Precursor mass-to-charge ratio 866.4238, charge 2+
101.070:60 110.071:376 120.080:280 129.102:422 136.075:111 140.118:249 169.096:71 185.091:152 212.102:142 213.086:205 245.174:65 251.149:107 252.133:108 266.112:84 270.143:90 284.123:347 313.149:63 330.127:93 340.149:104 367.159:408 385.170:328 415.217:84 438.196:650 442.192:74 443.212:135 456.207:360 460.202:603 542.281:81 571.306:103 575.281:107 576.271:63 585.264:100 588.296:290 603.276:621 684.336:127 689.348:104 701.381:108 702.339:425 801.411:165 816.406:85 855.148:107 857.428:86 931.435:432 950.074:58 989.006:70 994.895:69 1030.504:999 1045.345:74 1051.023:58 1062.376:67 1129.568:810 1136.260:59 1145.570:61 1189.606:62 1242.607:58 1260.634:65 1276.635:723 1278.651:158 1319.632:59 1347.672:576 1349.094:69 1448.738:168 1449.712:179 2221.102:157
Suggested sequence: DPATAFVVDDLKPNTE
P(correct): 0.99
Theoretical neutral mass: 1730.8363 Da; Precursor error: -1.9 ppm; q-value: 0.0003
Fragment annotation:
y4	460.202
y5	588.296
y6	701.381
y7	816.406
y8	931.435
y9	1030.504
y10	1129.568
y11	1276.635
y12	1347.672
b2	213.086
b3	284.123
b4	385.170
b5	456.207
b6	603.276
b7	702.339
b8	801.411
y4-18	442.192
b3-18	266.112
b4-18	367.159
b5-18	438.196
b6-18	585.264
b7-18	684.336
a2	185.091
a6	575.281
internal PA	169.096
internal PN	212.102
internal PAT-18	252.133
internal PAT	270.143
internal PNT	313.149
internal VDD	330.127
internal VDDL	443.212
immonium F	120.080

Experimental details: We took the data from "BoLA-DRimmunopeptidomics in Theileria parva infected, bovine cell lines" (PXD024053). Species of origin: Bos taurus. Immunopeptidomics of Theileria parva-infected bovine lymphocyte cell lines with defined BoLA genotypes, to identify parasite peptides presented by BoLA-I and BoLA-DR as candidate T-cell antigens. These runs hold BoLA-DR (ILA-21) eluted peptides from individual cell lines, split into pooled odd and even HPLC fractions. Sample preparation did not include digestion with a protease.